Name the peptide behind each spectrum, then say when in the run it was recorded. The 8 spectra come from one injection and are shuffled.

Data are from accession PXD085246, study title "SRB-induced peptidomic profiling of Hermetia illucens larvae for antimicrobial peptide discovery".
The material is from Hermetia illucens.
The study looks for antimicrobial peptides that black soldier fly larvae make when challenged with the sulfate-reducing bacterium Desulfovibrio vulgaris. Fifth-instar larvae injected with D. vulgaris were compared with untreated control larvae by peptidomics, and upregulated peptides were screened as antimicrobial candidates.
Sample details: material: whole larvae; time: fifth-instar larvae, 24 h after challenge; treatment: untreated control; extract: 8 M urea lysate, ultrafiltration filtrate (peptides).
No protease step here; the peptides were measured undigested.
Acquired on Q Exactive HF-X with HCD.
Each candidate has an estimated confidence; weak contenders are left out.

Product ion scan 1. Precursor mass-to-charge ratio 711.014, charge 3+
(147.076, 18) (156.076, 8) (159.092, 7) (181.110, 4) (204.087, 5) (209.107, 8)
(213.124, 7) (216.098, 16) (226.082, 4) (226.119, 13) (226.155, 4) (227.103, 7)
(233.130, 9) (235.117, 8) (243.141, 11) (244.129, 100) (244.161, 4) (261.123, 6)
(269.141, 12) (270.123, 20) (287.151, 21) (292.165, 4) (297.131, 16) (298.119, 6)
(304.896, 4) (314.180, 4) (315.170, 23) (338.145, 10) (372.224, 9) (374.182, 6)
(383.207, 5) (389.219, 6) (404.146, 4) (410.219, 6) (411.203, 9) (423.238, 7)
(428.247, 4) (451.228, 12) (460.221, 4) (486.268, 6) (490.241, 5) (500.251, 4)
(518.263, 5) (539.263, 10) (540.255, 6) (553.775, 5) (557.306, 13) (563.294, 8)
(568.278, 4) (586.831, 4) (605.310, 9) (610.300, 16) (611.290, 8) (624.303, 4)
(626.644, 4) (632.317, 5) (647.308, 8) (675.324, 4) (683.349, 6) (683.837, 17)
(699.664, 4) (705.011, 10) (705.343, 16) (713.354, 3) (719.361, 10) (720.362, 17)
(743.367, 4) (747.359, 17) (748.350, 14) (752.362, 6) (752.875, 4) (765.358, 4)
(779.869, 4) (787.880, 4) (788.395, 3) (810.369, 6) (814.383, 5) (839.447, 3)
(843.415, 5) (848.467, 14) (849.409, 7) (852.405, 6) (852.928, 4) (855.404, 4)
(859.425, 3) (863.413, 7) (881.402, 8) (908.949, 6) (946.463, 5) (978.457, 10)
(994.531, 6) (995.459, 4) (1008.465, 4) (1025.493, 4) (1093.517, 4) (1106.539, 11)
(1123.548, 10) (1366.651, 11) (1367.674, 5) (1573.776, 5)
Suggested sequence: QWIEAHPYKEEYANKPQ
Confidence: 0.99
Other candidates: none found
Explained peaks: 147.076 = y1, 159.092 = immonium W, 226.119 = y2-18, 226.155 = internal-KP, 227.103 = y2-17, 233.130 = internal-PY-28, 235.117 = internal-HP, 244.129 = y2, 261.123 = internal-PY, 287.151 = a2, 292.165 = internal-YK, 297.131 = b2-18, 298.119 = b2-17, 314.180 = internal-ANK, 338.145 = internal-EAH, 372.224 = y3, 374.182 = b6-18^2, 389.219 = internal-PYK, 410.219 = b3-18, 411.203 = b3-17, 451.228 = internal-IEAH, 486.268 = y4, 500.251 = internal-WIEA, 518.263 = internal-PYKE, 539.263 = b4-18, 540.255 = b4-17, 553.775 = y9^2, 557.306 = y5, 568.278 = b9-18^2, 610.300 = b5-18, 611.290 = b5-17, 647.308 = internal-PYKEE, 675.324 = y11-17^2, 683.837 = y11^2, 705.011 = p-18^3, 705.343 = p-17^3, 720.362 = y6, 743.367 = y12-18^2, 747.359 = b6-18, 748.350 = b6-17, 752.362 = y12^2, 765.358 = b6, 787.880 = b12^2, 810.369 = internal-PYKEEY, 814.383 = b13-18^2, 843.415 = y14-18^2, 849.409 = y7, 852.405 = y14^2, 908.949 = y15^2, 978.457 = y8, 1008.465 = b8-17, 1025.493 = b8, 1106.539 = y9, 1366.651 = y11
Retention time: 27.9 min

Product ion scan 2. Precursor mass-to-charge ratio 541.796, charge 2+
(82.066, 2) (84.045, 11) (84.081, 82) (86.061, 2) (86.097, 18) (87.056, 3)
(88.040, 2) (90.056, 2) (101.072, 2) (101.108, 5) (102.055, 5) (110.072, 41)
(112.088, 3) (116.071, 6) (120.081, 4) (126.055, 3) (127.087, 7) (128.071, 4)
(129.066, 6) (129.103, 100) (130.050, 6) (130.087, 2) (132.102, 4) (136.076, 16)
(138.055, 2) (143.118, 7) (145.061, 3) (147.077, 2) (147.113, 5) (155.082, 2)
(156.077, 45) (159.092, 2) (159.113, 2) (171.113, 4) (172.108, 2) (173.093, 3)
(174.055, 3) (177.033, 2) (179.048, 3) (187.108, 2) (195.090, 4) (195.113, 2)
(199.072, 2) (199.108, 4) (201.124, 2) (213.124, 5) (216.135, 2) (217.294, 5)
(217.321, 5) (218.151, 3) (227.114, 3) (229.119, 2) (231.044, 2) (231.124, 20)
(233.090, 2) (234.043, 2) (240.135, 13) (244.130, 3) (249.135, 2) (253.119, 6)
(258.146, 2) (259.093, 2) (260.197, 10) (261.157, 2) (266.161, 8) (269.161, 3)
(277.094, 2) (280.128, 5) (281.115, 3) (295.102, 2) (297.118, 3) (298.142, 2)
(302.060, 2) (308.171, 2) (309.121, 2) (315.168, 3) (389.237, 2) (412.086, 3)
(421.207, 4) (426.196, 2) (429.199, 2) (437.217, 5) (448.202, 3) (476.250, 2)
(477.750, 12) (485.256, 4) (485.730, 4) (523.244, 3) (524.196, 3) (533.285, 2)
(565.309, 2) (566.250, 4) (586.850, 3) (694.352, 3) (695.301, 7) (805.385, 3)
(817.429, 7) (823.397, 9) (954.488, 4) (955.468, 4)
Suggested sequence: KHGLEEEKL
Confidence: 0.99
Other candidates: none found
Explained peaks: 84.045 = immonium E-18, 84.081 = immonium K-17, 86.097 = immonium L/I, 101.108 = a1, 102.055 = immonium E, 110.072 = immonium H, 132.102 = y1, 249.135 = b2-17, 260.197 = y2, 266.161 = b2, 308.171 = internal-HGL, 389.237 = y3, 429.199 = internal-GLEE, 437.217 = internal-HGLE, 476.250 = b8^2, 477.750 = y8^2, 533.285 = p-17^2, 565.309 = b5, 694.352 = b6, 805.385 = b7-18, 817.429 = y7, 823.397 = b7, 954.488 = y8
Retention time: 10.5 min

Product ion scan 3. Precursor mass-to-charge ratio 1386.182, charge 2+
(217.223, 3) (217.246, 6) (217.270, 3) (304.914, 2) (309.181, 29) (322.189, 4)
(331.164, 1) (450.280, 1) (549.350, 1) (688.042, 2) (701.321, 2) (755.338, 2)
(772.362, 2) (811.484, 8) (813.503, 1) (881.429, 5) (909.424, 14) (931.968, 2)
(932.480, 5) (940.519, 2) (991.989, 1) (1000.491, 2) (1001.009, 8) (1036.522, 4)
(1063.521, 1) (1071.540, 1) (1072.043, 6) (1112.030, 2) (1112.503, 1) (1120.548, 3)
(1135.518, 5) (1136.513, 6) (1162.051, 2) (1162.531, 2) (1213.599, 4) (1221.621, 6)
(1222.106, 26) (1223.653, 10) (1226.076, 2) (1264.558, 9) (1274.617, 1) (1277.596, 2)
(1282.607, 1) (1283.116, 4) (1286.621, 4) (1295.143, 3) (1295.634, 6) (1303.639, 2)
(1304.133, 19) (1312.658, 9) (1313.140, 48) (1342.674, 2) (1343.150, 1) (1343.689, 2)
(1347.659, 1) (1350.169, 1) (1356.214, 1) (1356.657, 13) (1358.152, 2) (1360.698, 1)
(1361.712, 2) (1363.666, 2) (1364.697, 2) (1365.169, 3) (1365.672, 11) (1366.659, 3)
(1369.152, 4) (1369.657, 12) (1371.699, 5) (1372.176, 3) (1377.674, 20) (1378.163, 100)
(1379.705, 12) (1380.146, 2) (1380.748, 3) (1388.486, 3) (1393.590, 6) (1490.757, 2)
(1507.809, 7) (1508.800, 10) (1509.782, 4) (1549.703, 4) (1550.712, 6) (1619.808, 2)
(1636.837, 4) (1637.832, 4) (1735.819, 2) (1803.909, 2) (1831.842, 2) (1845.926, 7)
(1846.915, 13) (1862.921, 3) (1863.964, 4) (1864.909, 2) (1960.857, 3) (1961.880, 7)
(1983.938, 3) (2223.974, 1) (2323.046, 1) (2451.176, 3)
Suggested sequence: SLEWNAAHPEEERPANEYVVKRF
Confidence: 0.99
Other candidates: none found
Explained peaks: 322.189 = y2, 450.280 = y3, 549.350 = y4, 701.321 = b6, 755.338 = b7-17, 772.362 = b7, 811.484 = y6, 881.429 = a8, 909.424 = b8, 931.968 = y15^2, 940.519 = y7, 991.989 = y16-17^2, 1000.491 = y16^2, 1071.540 = y18^2, 1112.030 = b19^2, 1135.518 = b10, 1136.513 = b10 iso1, 1221.621 = y20^2, 1264.558 = b11, 1277.596 = y21-17^2, 1295.143 = b22-17^2, 1295.634 = b22-17^2 iso1, 1303.639 = b22^2, 1342.674 = y22^2, 1361.712 = y11-17, 1377.674 = p-17^2, 1393.590 = b12, 1490.757 = y12-17, 1507.809 = y12, 1508.800 = y12 iso1, 1549.703 = b13, 1550.712 = b13 iso1, 1619.808 = y13-17, 1636.837 = y13, 1637.832 = y13 iso1, 1831.842 = b16, 1845.926 = y15-17, 1846.915 = y15-17 iso1, 1862.921 = y15, 1960.857 = b17
Retention time: 42.5 min

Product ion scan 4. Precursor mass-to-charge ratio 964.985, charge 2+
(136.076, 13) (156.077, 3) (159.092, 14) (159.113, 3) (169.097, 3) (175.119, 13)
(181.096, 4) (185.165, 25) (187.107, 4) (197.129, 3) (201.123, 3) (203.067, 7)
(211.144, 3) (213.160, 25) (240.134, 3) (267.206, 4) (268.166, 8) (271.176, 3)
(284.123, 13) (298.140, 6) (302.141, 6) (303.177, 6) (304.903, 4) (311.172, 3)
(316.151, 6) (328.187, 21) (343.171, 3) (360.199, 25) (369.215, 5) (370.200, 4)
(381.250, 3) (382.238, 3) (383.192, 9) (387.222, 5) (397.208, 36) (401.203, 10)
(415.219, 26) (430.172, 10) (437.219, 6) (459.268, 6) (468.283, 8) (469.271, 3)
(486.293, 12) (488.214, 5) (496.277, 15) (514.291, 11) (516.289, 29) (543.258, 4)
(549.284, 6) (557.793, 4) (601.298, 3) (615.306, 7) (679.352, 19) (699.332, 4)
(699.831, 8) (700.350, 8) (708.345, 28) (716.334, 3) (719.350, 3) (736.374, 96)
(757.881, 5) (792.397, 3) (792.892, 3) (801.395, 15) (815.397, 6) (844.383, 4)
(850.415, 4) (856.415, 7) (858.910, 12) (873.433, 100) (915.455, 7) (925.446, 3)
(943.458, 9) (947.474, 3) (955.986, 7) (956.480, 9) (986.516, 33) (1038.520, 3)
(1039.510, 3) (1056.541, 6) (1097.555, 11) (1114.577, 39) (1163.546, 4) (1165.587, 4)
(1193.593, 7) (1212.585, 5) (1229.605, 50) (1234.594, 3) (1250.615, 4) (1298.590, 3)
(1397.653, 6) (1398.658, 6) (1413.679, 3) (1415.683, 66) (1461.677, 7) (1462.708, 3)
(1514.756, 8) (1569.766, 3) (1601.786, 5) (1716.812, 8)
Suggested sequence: VLDSVWDQLHGYGVGGAR
Confidence: 0.99
Other candidates: none found
Explained peaks: 136.076 = immonium Y, 159.092 = immonium W, 159.113 = internal-SV-28, 169.097 = internal-SV-18, 175.119 = y1, 185.165 = a2, 187.107 = internal-SV, 203.067 = internal-DS, 213.160 = b2, 298.140 = internal-LDS-18, 303.177 = y3, 316.151 = internal-LDS, 328.187 = b3, 343.171 = y4-17, 360.199 = y4, 387.222 = a4, 397.208 = b4-18, 415.219 = b4, 430.172 = internal-WDQ, 437.219 = y9^2, 459.268 = y5, 486.293 = a5, 488.214 = internal-DSVW, 496.277 = b5-18, 514.291 = b5, 516.289 = y6, 543.258 = internal-WDQL, 549.284 = y11-17^2, 557.793 = y11^2, 615.306 = y12^2, 679.352 = y7, 699.831 = y13-17^2, 708.345 = y13^2, 719.350 = y8-17, 736.374 = y8, 757.881 = y14^2, 792.397 = y15-18^2, 792.892 = y15-18^2 iso1, 801.395 = y15^2, 815.397 = b7, 856.415 = y9-17, 858.910 = y16^2, 873.433 = y9, 915.455 = y17^2, 925.446 = b8-18, 943.458 = b8, 955.986 = p-18^2, 956.480 = p-17^2, 986.516 = y10, 1038.520 = b9-18, 1039.510 = b9-17, 1056.541 = b9, 1097.555 = y11-17, 1114.577 = y11, 1193.593 = b10, 1212.585 = y12-17, 1229.605 = y12, 1250.615 = b11, 1398.658 = y13-17, 1413.679 = b12, 1415.683 = y13, 1514.756 = y14, 1569.766 = b14, 1601.786 = y15, 1716.812 = y16
Retention time: 63.1 min

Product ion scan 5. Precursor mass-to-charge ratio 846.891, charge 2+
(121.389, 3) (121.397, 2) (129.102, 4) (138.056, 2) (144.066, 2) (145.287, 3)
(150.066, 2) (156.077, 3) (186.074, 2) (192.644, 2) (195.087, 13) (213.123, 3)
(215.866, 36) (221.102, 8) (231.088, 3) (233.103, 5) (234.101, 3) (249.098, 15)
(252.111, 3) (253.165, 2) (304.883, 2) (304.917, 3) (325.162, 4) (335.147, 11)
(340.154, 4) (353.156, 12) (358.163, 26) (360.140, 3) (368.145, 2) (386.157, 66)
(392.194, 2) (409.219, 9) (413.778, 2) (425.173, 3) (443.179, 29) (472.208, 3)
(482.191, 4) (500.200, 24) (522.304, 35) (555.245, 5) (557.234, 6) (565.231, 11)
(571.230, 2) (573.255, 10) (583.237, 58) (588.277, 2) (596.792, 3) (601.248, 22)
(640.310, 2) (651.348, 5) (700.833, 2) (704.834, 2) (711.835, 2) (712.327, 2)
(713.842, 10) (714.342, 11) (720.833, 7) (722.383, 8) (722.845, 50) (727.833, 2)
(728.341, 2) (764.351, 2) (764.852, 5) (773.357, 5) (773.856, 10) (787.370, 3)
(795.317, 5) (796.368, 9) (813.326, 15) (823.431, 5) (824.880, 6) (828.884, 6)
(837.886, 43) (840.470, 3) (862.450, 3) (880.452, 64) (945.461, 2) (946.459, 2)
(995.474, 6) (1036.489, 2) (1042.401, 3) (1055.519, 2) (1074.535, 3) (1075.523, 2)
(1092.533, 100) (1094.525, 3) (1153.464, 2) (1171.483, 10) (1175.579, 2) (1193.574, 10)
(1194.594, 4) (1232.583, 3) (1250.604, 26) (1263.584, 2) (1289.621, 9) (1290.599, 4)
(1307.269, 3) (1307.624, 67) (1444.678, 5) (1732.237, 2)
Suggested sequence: (pyro)-QHHGGTPDGTAEIRSF
Confidence: 0.99
Other candidates: none found
Explained peaks: 195.087 = internal-HG, 221.102 = a2, 231.088 = b2-18, 249.098 = b2, 252.111 = internal-HGG, 353.156 = internal-HGGT, 358.163 = a3, 368.145 = b3-18, 386.157 = b3, 392.194 = y3-17, 409.219 = y3, 425.173 = b4-18, 443.179 = b4, 472.208 = a5, 482.191 = b5-18, 500.200 = b5, 522.304 = y4, 573.255 = a6, 583.237 = b6-18, 601.248 = b6, 651.348 = y5, 711.835 = b14-18^2, 712.327 = b14-17^2, 713.842 = y14-18^2, 714.342 = y14-18^2 iso1, 720.833 = b14^2, 722.383 = y6, 722.845 = y14^2, 764.351 = b15^2, 795.317 = b8-18, 813.326 = b8, 823.431 = y7, 837.886 = p-18^2, 862.450 = y8-18, 880.452 = y8, 995.474 = y9, 1092.533 = y10, 1153.464 = b12-18, 1171.483 = b12, 1175.579 = y11-18, 1193.574 = y11, 1232.583 = y12-18, 1250.604 = y12, 1289.621 = y13-18, 1290.599 = y13-17, 1307.624 = y13, 1444.678 = y14
Retention time: 30.5 min

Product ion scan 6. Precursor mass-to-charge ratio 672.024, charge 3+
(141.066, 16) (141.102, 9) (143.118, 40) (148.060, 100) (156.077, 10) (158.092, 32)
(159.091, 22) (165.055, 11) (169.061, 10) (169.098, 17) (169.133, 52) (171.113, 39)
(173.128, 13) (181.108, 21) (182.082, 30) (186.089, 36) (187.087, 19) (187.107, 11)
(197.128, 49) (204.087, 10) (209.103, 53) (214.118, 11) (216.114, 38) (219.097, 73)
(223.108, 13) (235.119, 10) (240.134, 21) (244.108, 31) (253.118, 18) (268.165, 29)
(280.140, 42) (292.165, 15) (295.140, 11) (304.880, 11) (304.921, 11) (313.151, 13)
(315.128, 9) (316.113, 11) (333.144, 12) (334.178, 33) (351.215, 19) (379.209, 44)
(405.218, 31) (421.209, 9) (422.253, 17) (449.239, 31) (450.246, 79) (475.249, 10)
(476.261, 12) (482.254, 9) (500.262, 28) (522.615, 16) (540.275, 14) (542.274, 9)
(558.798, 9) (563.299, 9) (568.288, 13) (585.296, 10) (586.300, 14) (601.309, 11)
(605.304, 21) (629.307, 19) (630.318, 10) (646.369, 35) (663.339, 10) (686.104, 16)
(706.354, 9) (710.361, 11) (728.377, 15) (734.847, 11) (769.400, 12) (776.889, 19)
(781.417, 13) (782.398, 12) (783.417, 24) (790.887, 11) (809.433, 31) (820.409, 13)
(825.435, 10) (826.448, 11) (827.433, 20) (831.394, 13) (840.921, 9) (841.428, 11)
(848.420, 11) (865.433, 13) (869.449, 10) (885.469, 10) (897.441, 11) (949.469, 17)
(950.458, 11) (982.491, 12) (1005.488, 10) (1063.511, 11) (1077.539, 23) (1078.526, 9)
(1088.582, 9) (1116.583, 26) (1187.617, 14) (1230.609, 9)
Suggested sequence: AVAHAPVYKSYVAAHPVAY
Confidence: 0.99
Other candidates: none found
Explained peaks: 143.118 = a2, 171.113 = b2, 182.082 = y1, 253.118 = y2, 268.165 = internal-APV, 280.140 = internal-AHA, 334.178 = y3-18, 351.215 = a4, 379.209 = b4, 405.218 = b8^2, 421.209 = internal-SYVA, 422.253 = a5, 449.239 = y4, 450.246 = b5, 586.300 = y5, 646.369 = b7, 728.377 = y7, 783.417 = b15^2, 809.433 = b8, 827.433 = y8, 1077.539 = y10, 1187.617 = b11
Retention time: 35.6 min

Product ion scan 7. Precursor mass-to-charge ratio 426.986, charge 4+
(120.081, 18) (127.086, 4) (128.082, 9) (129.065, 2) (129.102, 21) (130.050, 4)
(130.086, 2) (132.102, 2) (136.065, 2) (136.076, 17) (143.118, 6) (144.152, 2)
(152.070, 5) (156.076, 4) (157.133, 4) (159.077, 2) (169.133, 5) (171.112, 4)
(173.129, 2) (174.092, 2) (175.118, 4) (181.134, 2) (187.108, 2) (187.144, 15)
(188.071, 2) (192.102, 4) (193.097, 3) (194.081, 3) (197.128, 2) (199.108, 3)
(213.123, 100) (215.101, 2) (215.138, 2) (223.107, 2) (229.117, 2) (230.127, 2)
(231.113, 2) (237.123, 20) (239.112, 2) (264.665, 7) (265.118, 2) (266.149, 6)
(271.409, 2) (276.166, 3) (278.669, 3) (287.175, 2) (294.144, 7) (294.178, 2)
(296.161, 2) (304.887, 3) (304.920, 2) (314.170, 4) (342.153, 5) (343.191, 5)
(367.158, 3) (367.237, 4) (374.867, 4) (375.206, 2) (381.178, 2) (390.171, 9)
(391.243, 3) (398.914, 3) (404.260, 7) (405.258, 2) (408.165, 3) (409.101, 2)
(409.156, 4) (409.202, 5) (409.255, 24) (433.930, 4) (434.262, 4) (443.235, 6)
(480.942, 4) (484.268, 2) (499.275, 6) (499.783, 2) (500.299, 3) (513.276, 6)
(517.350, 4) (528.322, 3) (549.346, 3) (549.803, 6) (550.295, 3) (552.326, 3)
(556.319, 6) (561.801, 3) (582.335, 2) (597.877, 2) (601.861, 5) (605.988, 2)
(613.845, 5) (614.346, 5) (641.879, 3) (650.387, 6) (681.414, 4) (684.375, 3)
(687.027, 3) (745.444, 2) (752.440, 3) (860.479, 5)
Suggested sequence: TYTIKTHDDLIKTR
Confidence: 0.99
Other candidates: none found
Explained peaks: 136.076 = immonium Y, 175.118 = y1, 237.123 = a2, 265.118 = b2, 276.166 = y2, 404.260 = y3, 480.942 = y12^3, 499.275 = y8^2, 517.350 = y4, 549.803 = y9^2, 613.845 = y10^2, 614.346 = y10^2 iso1, 860.479 = y7
Retention time: 23.0 min

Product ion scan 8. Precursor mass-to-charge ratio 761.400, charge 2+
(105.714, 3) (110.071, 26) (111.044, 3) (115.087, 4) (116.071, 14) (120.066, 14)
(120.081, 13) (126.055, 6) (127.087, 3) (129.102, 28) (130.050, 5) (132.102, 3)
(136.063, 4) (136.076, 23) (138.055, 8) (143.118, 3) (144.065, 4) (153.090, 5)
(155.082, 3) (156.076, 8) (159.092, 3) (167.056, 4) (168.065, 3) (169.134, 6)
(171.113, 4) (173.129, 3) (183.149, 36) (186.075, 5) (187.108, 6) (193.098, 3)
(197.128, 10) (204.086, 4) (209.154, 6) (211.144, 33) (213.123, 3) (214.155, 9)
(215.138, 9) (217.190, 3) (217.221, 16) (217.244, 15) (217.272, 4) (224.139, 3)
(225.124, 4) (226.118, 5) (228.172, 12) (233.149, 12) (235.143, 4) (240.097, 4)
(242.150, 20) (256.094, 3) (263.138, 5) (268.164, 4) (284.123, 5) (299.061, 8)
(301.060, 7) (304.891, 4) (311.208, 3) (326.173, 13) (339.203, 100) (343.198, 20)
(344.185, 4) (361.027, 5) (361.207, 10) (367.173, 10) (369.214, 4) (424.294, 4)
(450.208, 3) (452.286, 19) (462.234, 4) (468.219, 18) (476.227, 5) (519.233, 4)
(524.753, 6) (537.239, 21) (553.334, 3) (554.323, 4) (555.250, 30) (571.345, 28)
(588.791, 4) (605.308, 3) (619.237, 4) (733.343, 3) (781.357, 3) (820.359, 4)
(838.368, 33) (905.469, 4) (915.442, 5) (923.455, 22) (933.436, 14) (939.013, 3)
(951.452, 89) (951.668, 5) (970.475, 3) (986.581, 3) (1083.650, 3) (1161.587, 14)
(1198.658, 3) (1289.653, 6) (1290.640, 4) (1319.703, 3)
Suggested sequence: AASHTSPEGIPIQLT
Confidence: 0.99
Other candidates: none found
Explained peaks: 110.071 = immonium H, 115.087 = a2, 120.066 = y1, 215.138 = y2-18, 233.149 = y2, 268.164 = internal-GIP, 284.123 = internal-PEG, 339.203 = internal-PIQ, 343.198 = y3-18, 344.185 = y3-17, 361.207 = y3, 367.173 = b4, 450.208 = b5-18, 452.286 = internal-IPIQ, 468.219 = b5, 476.227 = b10^2, 524.753 = b11^2, 537.239 = b6-18, 553.334 = y5-18, 554.323 = y5-17, 555.250 = b6, 571.345 = y5, 781.357 = b8, 820.359 = b9-18, 838.368 = b9, 923.455 = a10, 933.436 = b10-18, 951.452 = b10, 1161.587 = b12, 1289.653 = b13
Retention time: 54.3 min